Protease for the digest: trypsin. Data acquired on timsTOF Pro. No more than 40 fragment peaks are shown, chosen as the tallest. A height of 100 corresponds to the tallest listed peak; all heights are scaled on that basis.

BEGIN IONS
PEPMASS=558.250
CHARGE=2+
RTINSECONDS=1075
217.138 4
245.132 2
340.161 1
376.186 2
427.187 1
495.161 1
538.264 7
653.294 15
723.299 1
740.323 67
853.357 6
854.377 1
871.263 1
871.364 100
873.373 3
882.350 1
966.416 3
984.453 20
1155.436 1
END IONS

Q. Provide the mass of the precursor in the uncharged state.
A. The m/z less the proton mass (1.00728), all multiplied by 2, is 1114.485 Da.

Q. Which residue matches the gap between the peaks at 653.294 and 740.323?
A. The match is serine (S): gap 87.029, residue mass 87.032.

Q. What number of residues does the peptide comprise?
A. Residues: 9.

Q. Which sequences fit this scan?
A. MLMSDYEAR
Chance of being right: 0.99
Next best: none in contention

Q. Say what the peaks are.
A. a2 = 217.138, b2 = 245.132, y4 = 538.264, y5 = 653.294, y6-17 = 723.299, y6 = 740.323, y7-18 = 853.357, y7 = 871.364, y8 = 984.453

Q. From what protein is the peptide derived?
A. Uncharacterized protein (AM587_10007889, A0A0W8DAS2), residues 126 to 134; number of other genes with the same peptide: 1.

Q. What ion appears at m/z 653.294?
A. The peak at m/z 653.294 is the ion y5, which here means the last 5 residues (DYEAR), charge 1+.

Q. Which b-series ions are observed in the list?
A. b2.